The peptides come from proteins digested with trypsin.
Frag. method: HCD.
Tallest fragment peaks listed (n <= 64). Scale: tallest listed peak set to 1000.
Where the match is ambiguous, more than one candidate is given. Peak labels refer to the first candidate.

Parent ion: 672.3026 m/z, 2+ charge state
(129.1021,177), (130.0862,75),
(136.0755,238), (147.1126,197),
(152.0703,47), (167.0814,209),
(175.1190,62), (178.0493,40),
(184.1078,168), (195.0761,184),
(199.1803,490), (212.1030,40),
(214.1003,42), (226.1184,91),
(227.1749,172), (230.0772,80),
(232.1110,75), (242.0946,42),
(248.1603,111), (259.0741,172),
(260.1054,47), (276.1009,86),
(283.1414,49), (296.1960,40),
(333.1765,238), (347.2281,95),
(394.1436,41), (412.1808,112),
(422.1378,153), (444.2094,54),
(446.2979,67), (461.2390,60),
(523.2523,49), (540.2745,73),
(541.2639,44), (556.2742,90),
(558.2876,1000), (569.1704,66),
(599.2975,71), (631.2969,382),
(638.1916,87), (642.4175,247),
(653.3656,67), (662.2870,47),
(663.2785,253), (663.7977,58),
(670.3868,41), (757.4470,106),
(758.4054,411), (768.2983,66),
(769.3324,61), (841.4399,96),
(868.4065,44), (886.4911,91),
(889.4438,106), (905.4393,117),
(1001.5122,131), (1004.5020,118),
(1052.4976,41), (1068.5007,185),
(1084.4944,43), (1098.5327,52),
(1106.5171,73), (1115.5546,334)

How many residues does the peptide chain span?
Residues: 11.

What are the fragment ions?
129.1021 [y1-H2O+], 130.0862 [y1-NH3+], 136.0755 [immonium Y], 147.1126 [y1+], 212.1030 [b2-CH4SO+], 259.0741 [b2-NH3+], 276.1009 [b2+], 283.1414 [internal PQG], 333.1765 [y3+], 412.1808 [internal PQGE], 422.1378 [b3-NH3+], 444.2094 [y4-NH3+], 461.2390 [y4+], 540.2745 [y5-H2O+], 541.2639 [y5-NH3+], 558.2876 [y5+], 569.1704 [b4-NH3+], 653.3656 [y6-H2O+], 758.4054 [y7+], 768.2983 [b6-H2O+], 841.4399 [y8-CH4SO+], 905.4393 [y8+], 1004.5020 [y9-CH4SO+], 1068.5007 [y9+]

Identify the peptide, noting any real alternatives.
#1 QM[Oxidation]YM[Oxidation]SLPQGEK: 99%
Probably mixed in: LLNDEDPVVVTK (2+, m/z 671.37): 227.1749 [b2+], 248.1603 [y2+], 347.2281 [y3+], 446.2979 [y4+], 642.4175 [y6+], 757.4470 [y7+], 886.4911 [y8+], 1001.5122 [y9+], 1115.5546 [y10+]